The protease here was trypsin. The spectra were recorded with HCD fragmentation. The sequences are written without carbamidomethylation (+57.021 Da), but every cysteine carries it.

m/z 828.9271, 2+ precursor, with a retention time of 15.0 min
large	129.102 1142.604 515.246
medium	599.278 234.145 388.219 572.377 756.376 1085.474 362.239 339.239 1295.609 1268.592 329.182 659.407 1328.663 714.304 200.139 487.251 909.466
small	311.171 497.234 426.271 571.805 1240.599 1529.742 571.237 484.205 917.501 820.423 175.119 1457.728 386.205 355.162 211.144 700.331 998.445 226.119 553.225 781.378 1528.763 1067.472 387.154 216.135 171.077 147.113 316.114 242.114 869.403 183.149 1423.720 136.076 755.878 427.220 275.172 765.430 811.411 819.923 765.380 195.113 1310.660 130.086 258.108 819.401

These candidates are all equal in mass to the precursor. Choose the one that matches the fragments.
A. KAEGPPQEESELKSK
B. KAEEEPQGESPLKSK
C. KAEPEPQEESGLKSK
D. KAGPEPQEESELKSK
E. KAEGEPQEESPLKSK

E, sequence KAEGEPQEESPLKSK.

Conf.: confident, 99%
Matched peaks: y1-H2O 129.102 | y1-NH3 130.086 | y1 147.113 | int. PL-CO 183.149 | b2 200.139 | int. PL 211.144 | y2-H2O 216.135 | int. PQ 226.119 | y2 234.145 | int. QE 258.108 | b3-H2O 311.171 | int. EGE 316.114 | b3 329.182 | int. PLK 339.239 | int. EPQ 355.162 | y3 362.239 | b4 386.205 | int. QEE 387.154 | int. SPLK 426.271 | int. ESPL 427.220 | int. EPQE 484.205 | a5 487.251 | b5-H2O 497.234 | b5 515.246 | int. PQEES 571.237 | y10²⁺ 571.805 | y5 572.377 | y6 659.407 | b14²⁺ 755.878 | y14-NH3²⁺ 756.376 | prec-H2O²⁺ 819.923 | prec-NH3²⁺ 820.423 | b8 869.403 | y8 917.501 | b9 998.445 | b10-H2O 1067.472 | b10 1085.474 | y10 1142.604 | b12 1295.609 | y12-H2O 1310.660 | y12 1328.663 | b13 1423.720 | y13 1457.728 | y14 1528.763